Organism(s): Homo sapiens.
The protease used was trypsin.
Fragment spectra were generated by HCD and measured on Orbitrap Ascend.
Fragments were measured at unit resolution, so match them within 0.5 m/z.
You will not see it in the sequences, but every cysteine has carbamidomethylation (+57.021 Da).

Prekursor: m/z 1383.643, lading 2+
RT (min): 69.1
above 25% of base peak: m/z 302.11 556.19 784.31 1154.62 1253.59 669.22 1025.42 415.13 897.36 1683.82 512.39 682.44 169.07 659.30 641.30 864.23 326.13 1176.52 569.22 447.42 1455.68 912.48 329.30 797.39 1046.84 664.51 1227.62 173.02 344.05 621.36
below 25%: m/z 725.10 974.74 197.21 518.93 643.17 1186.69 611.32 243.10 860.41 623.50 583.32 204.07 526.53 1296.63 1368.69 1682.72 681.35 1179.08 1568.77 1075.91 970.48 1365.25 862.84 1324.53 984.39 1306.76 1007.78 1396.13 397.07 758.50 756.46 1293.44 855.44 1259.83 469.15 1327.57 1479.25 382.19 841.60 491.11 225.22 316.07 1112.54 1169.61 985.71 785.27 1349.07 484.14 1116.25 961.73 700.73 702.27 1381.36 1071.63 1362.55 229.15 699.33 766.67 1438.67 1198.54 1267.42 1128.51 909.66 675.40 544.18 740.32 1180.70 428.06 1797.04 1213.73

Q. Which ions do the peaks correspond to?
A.
y4	512.39
y5	569.22
y6	682.44
y7	797.39
y8	912.48
y9	1025.42
y10	1154.62
y11	1253.59
y12	1368.69
y13	1455.68
y14	1568.77
y15	1683.82
y16	1797.04
y21++	1176.52
b2	173.02
b3	302.11
b4	415.13
b6	611.32
b7	740.32
b8	855.44
b9	970.48
b11	1198.54
y2-H2O	243.10
y13-NH3	1438.67
a6	583.32

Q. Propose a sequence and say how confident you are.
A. DGELPVEDDIDLSDVELDDLGK[Label:13C(6)15N(2)]DEL
Probability correct: 0.99

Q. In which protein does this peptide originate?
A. Protein disulfide-isomerase A6 (PDIA6, Q15084), residues 416 to 440.

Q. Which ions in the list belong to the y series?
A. y4, y5, y6, y7, y8, y9, y10, y11, y12, y13, y14, y15, y16 and y21.